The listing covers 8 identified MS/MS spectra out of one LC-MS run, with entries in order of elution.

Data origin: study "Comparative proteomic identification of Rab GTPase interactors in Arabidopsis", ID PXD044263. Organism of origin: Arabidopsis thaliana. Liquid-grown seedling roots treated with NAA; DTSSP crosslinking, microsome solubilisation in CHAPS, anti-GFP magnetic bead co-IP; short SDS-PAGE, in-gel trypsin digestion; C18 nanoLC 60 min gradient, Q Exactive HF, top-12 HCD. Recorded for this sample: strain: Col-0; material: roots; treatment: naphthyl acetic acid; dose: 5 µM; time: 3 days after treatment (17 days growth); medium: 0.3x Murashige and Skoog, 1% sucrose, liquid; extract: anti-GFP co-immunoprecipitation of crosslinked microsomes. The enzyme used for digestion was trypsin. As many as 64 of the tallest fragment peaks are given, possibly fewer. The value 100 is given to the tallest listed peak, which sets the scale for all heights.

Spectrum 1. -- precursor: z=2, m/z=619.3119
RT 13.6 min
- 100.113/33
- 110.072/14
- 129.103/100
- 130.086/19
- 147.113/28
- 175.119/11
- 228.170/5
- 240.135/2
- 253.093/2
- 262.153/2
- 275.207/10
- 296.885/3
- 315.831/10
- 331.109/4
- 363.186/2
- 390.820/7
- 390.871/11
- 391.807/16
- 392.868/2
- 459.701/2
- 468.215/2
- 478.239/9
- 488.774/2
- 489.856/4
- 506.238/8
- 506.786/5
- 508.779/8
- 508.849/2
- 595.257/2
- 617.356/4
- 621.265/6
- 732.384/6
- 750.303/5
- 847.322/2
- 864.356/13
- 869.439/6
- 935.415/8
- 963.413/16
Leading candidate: [Gln->pyro-Glu]-QKEHDENVKK (prob. 99%)
Bonds covered: 8 of 9
Peak assignments:
- 100.113/33 <?>
- 110.072/14 <imm. H>
- 129.103/100 <y1-18>
- 130.086/19 <y1-17>
- 147.113/28 <y1>
- 175.119/11 <?>
- 228.170/5 <?>
- 240.135/2 <b2>
- 253.093/2 <?>
- 262.153/2 <?>
- 275.207/10 <y2>
- 296.885/3 <?>
- 315.831/10 <?>
- 331.109/4 <?>
- 363.186/2 <?>
- 390.820/7 <?>
- 390.871/11 <?>
- 391.807/16 <?>
- 392.868/2 <?>
- 459.701/2 <?>
- 468.215/2 <?>
- 478.239/9 <a4>
- 488.774/2 <?>
- 489.856/4 <?>
- 506.238/8 <b4>
- 506.786/5 <?>
- 508.779/8 <?>
- 508.849/2 <?>
- 595.257/2 <?>
- 617.356/4 <y5>
- 621.265/6 <b5>
- 732.384/6 <y6>
- 750.303/5 <b6>
- 847.322/2 <b7-17>
- 864.356/13 <b7>
- 869.439/6 <y7>
- 935.415/8 <a8>
- 963.413/16 <b8>

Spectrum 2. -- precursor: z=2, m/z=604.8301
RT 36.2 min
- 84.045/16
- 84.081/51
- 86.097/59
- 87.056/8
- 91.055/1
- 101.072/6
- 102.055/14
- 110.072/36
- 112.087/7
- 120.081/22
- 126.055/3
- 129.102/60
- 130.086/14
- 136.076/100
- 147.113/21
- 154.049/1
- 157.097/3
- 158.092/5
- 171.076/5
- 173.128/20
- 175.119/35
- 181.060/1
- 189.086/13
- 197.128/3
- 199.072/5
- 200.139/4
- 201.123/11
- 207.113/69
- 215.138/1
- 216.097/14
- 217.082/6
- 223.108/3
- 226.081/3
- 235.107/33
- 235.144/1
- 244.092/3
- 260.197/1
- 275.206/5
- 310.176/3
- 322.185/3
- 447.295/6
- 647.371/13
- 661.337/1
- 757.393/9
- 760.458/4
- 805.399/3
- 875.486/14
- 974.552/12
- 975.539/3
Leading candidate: AYVDIAETAKK (prob. 99%)
Bonds covered: 7 of 10
Peak assignments:
- 84.045/16 <imm. E-18>
- 84.081/51 <imm. K-17>
- 86.097/59 <imm. L/I>
- 87.056/8 <?>
- 91.055/1 <?>
- 101.072/6 <?>
- 102.055/14 <imm. E>
- 110.072/36 <?>
- 112.087/7 <?>
- 120.081/22 <?>
- 126.055/3 <?>
- 129.102/60 <y1-18>
- 130.086/14 <y1-17>
- 136.076/100 <imm. Y>
- 147.113/21 <y1>
- 154.049/1 <?>
- 157.097/3 <?>
- 158.092/5 <?>
- 171.076/5 <?>
- 173.128/20 <?>
- 175.119/35 <?>
- 181.060/1 <?>
- 189.086/13 <?>
- 197.128/3 <?>
- 199.072/5 <?>
- 200.139/4 <int. AK>
- 201.123/11 <?>
- 207.113/69 <a2>
- 215.138/1 <?>
- 216.097/14 <?>
- 217.082/6 <?>
- 223.108/3 <?>
- 226.081/3 <?>
- 235.107/33 <b2>
- 235.144/1 <?>
- 244.092/3 <?>
- 260.197/1 <?>
- 275.206/5 <y2>
- 310.176/3 <?>
- 322.185/3 <?>
- 447.295/6 <y4>
- 647.371/13 <y6>
- 661.337/1 <?>
- 757.393/9 <?>
- 760.458/4 <y7>
- 805.399/3 <?>
- 875.486/14 <y8>
- 974.552/12 <y9>
- 975.539/3 <?>

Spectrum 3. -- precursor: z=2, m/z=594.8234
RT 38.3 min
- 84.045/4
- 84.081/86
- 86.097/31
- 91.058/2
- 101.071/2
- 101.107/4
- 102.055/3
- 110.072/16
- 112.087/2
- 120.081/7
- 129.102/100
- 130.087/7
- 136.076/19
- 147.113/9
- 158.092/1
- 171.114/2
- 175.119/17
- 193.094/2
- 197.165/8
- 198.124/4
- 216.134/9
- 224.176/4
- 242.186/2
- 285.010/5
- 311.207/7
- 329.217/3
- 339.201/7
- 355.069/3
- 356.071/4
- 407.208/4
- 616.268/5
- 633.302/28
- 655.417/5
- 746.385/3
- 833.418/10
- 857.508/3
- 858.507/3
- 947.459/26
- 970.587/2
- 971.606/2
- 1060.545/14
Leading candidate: KLNSLPEMTR (prob. 99%)
Bonds covered: 7 of 9
Peak assignments:
- 84.045/4 <imm. E-18>
- 84.081/86 <imm. K-17>
- 86.097/31 <imm. L/I>
- 91.058/2 <?>
- 101.071/2 <?>
- 101.107/4 <a1>
- 102.055/3 <imm. E>
- 110.072/16 <?>
- 112.087/2 <imm. R-17>
- 120.081/7 <?>
- 129.102/100 <?>
- 130.087/7 <?>
- 136.076/19 <?>
- 147.113/9 <?>
- 158.092/1 <y1-17>
- 171.114/2 <?>
- 175.119/17 <y1>
- 193.094/2 <?>
- 197.165/8 <?>
- 198.124/4 <?>
- 216.134/9 <?>
- 224.176/4 <b2-18>
- 242.186/2 <b2>
- 285.010/5 <?>
- 311.207/7 <?>
- 329.217/3 <?>
- 339.201/7 <b3-17>
- 355.069/3 <?>
- 356.071/4 <?>
- 407.208/4 <y3>
- 616.268/5 <?>
- 633.302/28 <y5>
- 655.417/5 <?>
- 746.385/3 <y6>
- 833.418/10 <y7>
- 857.508/3 <?>
- 858.507/3 <?>
- 947.459/26 <y8>
- 970.587/2 <?>
- 971.606/2 <?>
- 1060.545/14 <y9>

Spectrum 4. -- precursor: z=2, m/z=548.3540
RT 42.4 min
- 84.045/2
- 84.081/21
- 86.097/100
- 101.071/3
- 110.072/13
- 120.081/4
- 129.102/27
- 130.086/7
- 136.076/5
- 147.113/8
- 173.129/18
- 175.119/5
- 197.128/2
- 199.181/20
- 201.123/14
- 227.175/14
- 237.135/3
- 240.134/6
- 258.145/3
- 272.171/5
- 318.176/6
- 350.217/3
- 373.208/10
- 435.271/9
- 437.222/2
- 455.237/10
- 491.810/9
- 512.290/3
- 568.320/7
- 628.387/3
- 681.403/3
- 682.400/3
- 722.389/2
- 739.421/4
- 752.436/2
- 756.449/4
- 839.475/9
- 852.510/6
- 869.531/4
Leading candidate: ILLQVTRPR (prob. 99%)
Bonds covered: 6 of 8
Peak assignments:
- 84.045/2 <imm. Q-17>
- 84.081/21 <?>
- 86.097/100 <imm. L/I>
- 101.071/3 <imm. Q>
- 110.072/13 <?>
- 120.081/4 <?>
- 129.102/27 <?>
- 130.086/7 <?>
- 136.076/5 <?>
- 147.113/8 <?>
- 173.129/18 <int. VT-28>
- 175.119/5 <y1>
- 197.128/2 <?>
- 199.181/20 <a2>
- 201.123/14 <int. VT>
- 227.175/14 <b2>
- 237.135/3 <?>
- 240.134/6 <?>
- 258.145/3 <?>
- 272.171/5 <y2>
- 318.176/6 <?>
- 350.217/3 <?>
- 373.208/10 <?>
- 435.271/9 <y7^2>
- 437.222/2 <?>
- 455.237/10 <?>
- 491.810/9 <y8^2>
- 512.290/3 <y4-17>
- 568.320/7 <?>
- 628.387/3 <y5>
- 681.403/3 <?>
- 682.400/3 <?>
- 722.389/2 <?>
- 739.421/4 <y6-17>
- 752.436/2 <?>
- 756.449/4 <y6>
- 839.475/9 <?>
- 852.510/6 <y7-17>
- 869.531/4 <y7>

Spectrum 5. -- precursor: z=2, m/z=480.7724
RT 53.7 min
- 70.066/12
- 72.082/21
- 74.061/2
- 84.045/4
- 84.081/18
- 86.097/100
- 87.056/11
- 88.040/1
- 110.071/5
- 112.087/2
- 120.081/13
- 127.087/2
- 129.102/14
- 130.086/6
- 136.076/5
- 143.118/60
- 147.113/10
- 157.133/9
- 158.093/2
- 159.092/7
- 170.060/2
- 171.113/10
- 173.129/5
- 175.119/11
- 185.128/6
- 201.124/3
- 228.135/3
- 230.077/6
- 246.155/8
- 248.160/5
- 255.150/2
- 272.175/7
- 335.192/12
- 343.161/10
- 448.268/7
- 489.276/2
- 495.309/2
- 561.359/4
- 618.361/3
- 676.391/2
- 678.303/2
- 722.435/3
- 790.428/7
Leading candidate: GLNDLLSTK (prob. 99%)
Bonds covered: 6 of 8
Peak assignments:
- 70.066/12 <?>
- 72.082/21 <?>
- 74.061/2 <imm. T>
- 84.045/4 <?>
- 84.081/18 <imm. K-17>
- 86.097/100 <imm. L/I>
- 87.056/11 <imm. N>
- 88.040/1 <imm. D>
- 110.071/5 <?>
- 112.087/2 <?>
- 120.081/13 <?>
- 127.087/2 <?>
- 129.102/14 <y1-18>
- 130.086/6 <y1-17>
- 136.076/5 <?>
- 143.118/60 <a2>
- 147.113/10 <y1>
- 157.133/9 <?>
- 158.093/2 <?>
- 159.092/7 <?>
- 170.060/2 <?>
- 171.113/10 <b2>
- 173.129/5 <int. LS-28>
- 175.119/11 <?>
- 185.128/6 <?>
- 201.124/3 <int. LS>
- 228.135/3 <int. LN>
- 230.077/6 <int. ND>
- 246.155/8 <?>
- 248.160/5 <y2>
- 255.150/2 <?>
- 272.175/7 <?>
- 335.192/12 <y3>
- 343.161/10 <int. LND>
- 448.268/7 <?>
- 489.276/2 <?>
- 495.309/2 <?>
- 561.359/4 <y5>
- 618.361/3 <?>
- 676.391/2 <y6>
- 678.303/2 <?>
- 722.435/3 <?>
- 790.428/7 <y7>

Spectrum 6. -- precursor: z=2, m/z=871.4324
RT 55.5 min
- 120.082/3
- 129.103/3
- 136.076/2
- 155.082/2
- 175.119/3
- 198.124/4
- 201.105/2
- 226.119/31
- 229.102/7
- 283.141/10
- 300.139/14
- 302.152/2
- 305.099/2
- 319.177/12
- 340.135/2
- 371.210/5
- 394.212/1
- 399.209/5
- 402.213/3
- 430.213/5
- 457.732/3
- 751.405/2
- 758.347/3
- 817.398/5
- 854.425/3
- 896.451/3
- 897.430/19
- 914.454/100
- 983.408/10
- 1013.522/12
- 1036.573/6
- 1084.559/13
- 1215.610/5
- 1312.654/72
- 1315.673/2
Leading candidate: FGPQPMAVPPAQQMSR (prob. 99%)
Bonds covered: 8 of 15
Peak assignments:
- 120.082/3 <imm. F>
- 129.103/3 <?>
- 136.076/2 <?>
- 155.082/2 <int. GP>
- 175.119/3 <y1>
- 198.124/4 <int. PQ-28>
- 201.105/2 <int. PM-28>
- 226.119/31 <int. PQ>
- 229.102/7 <int. PM>
- 283.141/10 <int. GPQ>
- 300.139/14 <int. PMA>
- 302.152/2 <b3>
- 305.099/2 <?>
- 319.177/12 <?>
- 340.135/2 <?>
- 371.210/5 <?>
- 394.212/1 <int. PPAQ>
- 399.209/5 <int. PMAV>
- 402.213/3 <a4>
- 430.213/5 <b4>
- 457.732/3 <y8^2>
- 751.405/2 <?>
- 758.347/3 <?>
- 817.398/5 <y7>
- 854.425/3 <?>
- 896.451/3 <y8-18>
- 897.430/19 <y8-17>
- 914.454/100 <y8>
- 983.408/10 <?>
- 1013.522/12 <y9>
- 1036.573/6 <?>
- 1084.559/13 <y10>
- 1215.610/5 <y11>
- 1312.654/72 <y12>
- 1315.673/2 <?>

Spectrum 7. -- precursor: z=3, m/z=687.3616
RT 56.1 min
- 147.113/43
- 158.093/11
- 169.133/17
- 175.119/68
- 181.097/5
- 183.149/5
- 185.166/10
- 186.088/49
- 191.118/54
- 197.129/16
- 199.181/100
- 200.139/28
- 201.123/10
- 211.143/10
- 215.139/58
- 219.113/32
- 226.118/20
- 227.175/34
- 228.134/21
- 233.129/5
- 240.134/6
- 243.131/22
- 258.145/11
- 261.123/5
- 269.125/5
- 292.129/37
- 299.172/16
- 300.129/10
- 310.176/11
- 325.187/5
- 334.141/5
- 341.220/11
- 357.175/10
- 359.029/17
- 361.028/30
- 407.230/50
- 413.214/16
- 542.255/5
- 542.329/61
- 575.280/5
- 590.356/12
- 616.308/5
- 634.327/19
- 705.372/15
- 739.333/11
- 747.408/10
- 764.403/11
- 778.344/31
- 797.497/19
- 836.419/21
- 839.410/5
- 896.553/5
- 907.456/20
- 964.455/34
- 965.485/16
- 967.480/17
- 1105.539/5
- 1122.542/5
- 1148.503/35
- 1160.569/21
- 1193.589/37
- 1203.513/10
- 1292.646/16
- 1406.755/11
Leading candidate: IENANILVANTAMDTDKVK (prob. 99%)
Bonds covered: 11 of 18
Peak assignments:
- 147.113/43 <y1>
- 158.093/11 <?>
- 169.133/17 <?>
- 175.119/68 <?>
- 181.097/5 <?>
- 183.149/5 <?>
- 185.166/10 <?>
- 186.088/49 <?>
- 191.118/54 <?>
- 197.129/16 <?>
- 199.181/100 <?>
- 200.139/28 <?>
- 201.123/10 <?>
- 211.143/10 <?>
- 215.139/58 <a2>
- 219.113/32 <?>
- 226.118/20 <?>
- 227.175/34 <?>
- 228.134/21 <?>
- 233.129/5 <?>
- 240.134/6 <?>
- 243.131/22 <b2>
- 258.145/11 <?>
- 261.123/5 <?>
- 269.125/5 <?>
- 292.129/37 <?>
- 299.172/16 <int. ANI>
- 300.129/10 <int. NAN>
- 310.176/11 <?>
- 325.187/5 <?>
- 334.141/5 <?>
- 341.220/11 <int. NIL>
- 357.175/10 <b3>
- 359.029/17 <?>
- 361.028/30 <?>
- 407.230/50 <?>
- 413.214/16 <int. NANI>
- 542.255/5 <b5>
- 542.329/61 <?>
- 575.280/5 <?>
- 590.356/12 <y5>
- 616.308/5 <?>
- 634.327/19 <?>
- 705.372/15 <y6>
- 739.333/11 <?>
- 747.408/10 <?>
- 764.403/11 <?>
- 778.344/31 <?>
- 797.497/19 <?>
- 836.419/21 <y7>
- 839.410/5 <?>
- 896.553/5 <?>
- 907.456/20 <y8>
- 964.455/34 <?>
- 965.485/16 <y18-17^2>
- 967.480/17 <?>
- 1105.539/5 <y10-17>
- 1122.542/5 <y10>
- 1148.503/35 <?>
- 1160.569/21 <?>
- 1193.589/37 <y11>
- 1203.513/10 <?>
- 1292.646/16 <y12>
- 1406.755/11 <?>

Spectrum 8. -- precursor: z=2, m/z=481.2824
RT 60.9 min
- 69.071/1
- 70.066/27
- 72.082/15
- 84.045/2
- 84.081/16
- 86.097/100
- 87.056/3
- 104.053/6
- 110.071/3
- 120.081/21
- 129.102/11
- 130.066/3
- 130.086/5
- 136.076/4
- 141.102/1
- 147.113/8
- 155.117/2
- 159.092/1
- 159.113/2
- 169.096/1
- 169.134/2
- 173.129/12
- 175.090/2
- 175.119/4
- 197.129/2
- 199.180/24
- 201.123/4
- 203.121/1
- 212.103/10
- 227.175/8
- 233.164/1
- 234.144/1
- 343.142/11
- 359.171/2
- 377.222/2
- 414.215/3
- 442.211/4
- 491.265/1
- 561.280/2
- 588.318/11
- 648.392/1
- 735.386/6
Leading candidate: ILFPNMVK (prob. 99%)
Bonds covered: 5 of 7
Peak assignments:
- 69.071/1 <?>
- 70.066/27 <imm. P>
- 72.082/15 <imm. V>
- 84.045/2 <?>
- 84.081/16 <imm. K-17>
- 86.097/100 <imm. L/I>
- 87.056/3 <imm. N>
- 104.053/6 <imm. M>
- 110.071/3 <?>
- 120.081/21 <imm. F>
- 129.102/11 <y1-18>
- 130.066/3 <?>
- 130.086/5 <y1-17>
- 136.076/4 <?>
- 141.102/1 <?>
- 147.113/8 <y1>
- 155.117/2 <?>
- 159.092/1 <?>
- 159.113/2 <?>
- 169.096/1 <?>
- 169.134/2 <?>
- 173.129/12 <?>
- 175.090/2 <?>
- 175.119/4 <?>
- 197.129/2 <?>
- 199.180/24 <a2>
- 201.123/4 <?>
- 203.121/1 <?>
- 212.103/10 <int. PN>
- 227.175/8 <b2>
- 233.164/1 <?>
- 234.144/1 <?>
- 343.142/11 <int. PNM>
- 359.171/2 <int. FPN>
- 377.222/2 <y3>
- 414.215/3 <?>
- 442.211/4 <int. PNMV>
- 491.265/1 <y4>
- 561.280/2 <?>
- 588.318/11 <y5>
- 648.392/1 <?>
- 735.386/6 <y6>